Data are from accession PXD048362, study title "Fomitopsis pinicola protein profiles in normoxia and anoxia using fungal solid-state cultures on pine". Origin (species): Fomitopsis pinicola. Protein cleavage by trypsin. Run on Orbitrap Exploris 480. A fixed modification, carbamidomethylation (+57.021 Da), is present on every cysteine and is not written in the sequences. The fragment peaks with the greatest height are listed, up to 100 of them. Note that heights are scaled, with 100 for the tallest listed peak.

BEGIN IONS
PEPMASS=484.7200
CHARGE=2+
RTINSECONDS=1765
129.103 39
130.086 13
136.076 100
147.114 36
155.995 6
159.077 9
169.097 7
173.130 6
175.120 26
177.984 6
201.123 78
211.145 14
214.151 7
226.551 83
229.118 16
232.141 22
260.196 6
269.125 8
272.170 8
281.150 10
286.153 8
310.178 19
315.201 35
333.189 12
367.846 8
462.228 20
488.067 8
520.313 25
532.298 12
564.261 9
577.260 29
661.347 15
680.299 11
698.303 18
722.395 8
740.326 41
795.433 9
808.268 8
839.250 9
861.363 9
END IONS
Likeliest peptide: DLYDEASR (prob. 0.99)
Modifications: none
Monoisotopic mass: 967.4247 Da
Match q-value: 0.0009
Observed mass: 967.425 Da
Order taken from the database: D1-L2, A6-S7
Ions assigned: 175.120 [y1+], 333.189 [y3+], 462.228 [y4+], 577.260 [y5+], 740.326 [y6+], 229.118 [b2+], 201.123 [a2+], 136.076 [Y immonium]